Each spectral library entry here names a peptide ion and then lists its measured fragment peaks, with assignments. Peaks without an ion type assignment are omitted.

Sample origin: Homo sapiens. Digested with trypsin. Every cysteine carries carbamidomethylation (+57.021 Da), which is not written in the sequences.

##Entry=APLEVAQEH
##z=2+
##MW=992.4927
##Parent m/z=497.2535
| # | M/Z | abundance | ion |
| :-: | :-: | :-: | :-: |
| 1 | 141.1022 | 732 | a2 |
| 2 | 156.0770 | 905 | y1 |
| 3 | 169.0976 | 779 | b2 |
| 4 | 267.1076 | 251 | y2-H2O |
| 5 | 282.1825 | 100 | b3 |
| 6 | 285.1192 | 240 | y2 |
| 7 | 340.1873 | 280 | int PLE |
| 8 | 396.1522 | 99 | y3-NH3 |
| 9 | 411.2201 | 141 | b4 |
| 10 | 439.2567 | 103 | int PLEV |
| 11 | 484.2144 | 589 | y4 |
| 12 | 488.2491 | 95 | precursor-H2O(2+) |
| 13 | 583.2818 | 564 | y5 |
| 14 | 694.3196 | 260 | y6-H2O |
| 15 | 712.3274 | 999 | y6 |
| 16 | 825.4077 | 992 | y7 |
| 17 | 922.4637 | 749 | y8 |
$$$$
How sure: high

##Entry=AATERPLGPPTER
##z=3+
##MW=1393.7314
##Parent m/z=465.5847
| # | M/Z | abundance | ion |
| :-: | :-: | :-: | :-: |
| 1 | 143.0820 | 148 | b2 |
| 2 | 143.1183 | 101 | int LG-CO |
| 3 | 155.0817 | 53 | int GP |
| 4 | 171.1123 | 38 | int LG |
| 5 | 173.0919 | 56 | int AT |
| 6 | 175.1188 | 219 | y1 |
| 7 | 203.1026 | 40 | int TE-CO |
| 8 | 226.1182 | 44 | b3-H2O |
| 9 | 231.0992 | 43 | int TE |
| 10 | 300.1630 | 74 | y5(2+) |
| 11 | 502.2599 | 268 | y4 |
| 12 | 503.2765 | 73 | y9-NH3(2+) |
| 13 | 511.7934 | 91 | y9(2+) |
| 14 | 576.3055 | 144 | y10(2+) |
| 15 | 599.3172 | 58 | y5 |
| 16 | 618.3271 | 52 | y11-NH3(2+) |
| 17 | 656.3401 | 78 | y6 |
| 18 | 796.4365 | 90 | b8 |
| 19 | 866.4824 | 146 | y8 |
| 20 | 1252.6642 | 999 | y11 |
| 21 | 1305.6779 | 159 | y12-H2O |
| 22 | 1323.7017 | 322 | y12 |
$$$$
How sure: high

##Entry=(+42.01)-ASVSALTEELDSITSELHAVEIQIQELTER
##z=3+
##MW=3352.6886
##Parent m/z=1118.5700
| # | M/Z | abundance | ion |
| :-: | :-: | :-: | :-: |
| 1 | 175.1189 | 82 | y1 |
| 2 | 201.0869 | 90 | b2 |
| 3 | 272.1615 | 85 | a3 |
| 4 | 282.1451 | 326 | b3-H2O |
| 5 | 300.1552 | 328 | b3 |
| 6 | 360.1411 | 63 | int TEE |
| 7 | 369.1768 | 562 | b4-H2O |
| 8 | 387.1884 | 154 | b4 |
| 9 | 405.2127 | 85 | y3 |
| 10 | 440.2126 | 855 | b5-H2O |
| 11 | 458.2250 | 177 | b5 |
| 12 | 571.3044 | 143 | b6 |
| 13 | 647.3348 | 66 | y5 |
| 14 | 654.3498 | 62 | b7-H2O |
| 15 | 672.3604 | 85 | b7 |
| 16 | 775.3921 | 137 | y6 |
| 17 | 888.4792 | 109 | y7 |
| 18 | 999.5135 | 74 | y8-NH3 |
| 19 | 1016.5314 | 238 | y8 |
| 20 | 1129.6145 | 145 | y9 |
| 21 | 1156.0991 | 65 | y20(2+) |
| 22 | 1258.6608 | 415 | y10 |
| 23 | 1277.1559 | 71 | y22(2+) |
| 24 | 1332.6917 | 75 | y23-H2O(2+) |
| 25 | 1357.7275 | 182 | y11 |
| 26 | 1392.2108 | 164 | y24(2+) |
| 27 | 1428.7897 | 233 | y12 |
| 28 | 1519.2886 | 65 | y27-NH3(2+) |
| 29 | 1525.7770 | 61 | b28(2+) |
| 30 | 1565.8064 | 179 | y13 |
| 31 | 1996.0371 | 206 | y17 |
| 32 | 2196.1550 | 284 | y19 |
| 33 | 2682.3557 | 463 | y23 |
| 34 | 2783.3950 | 999 | y24 |
| 35 | 3054.5508 | 532 | y27 |
$$$$
How sure: high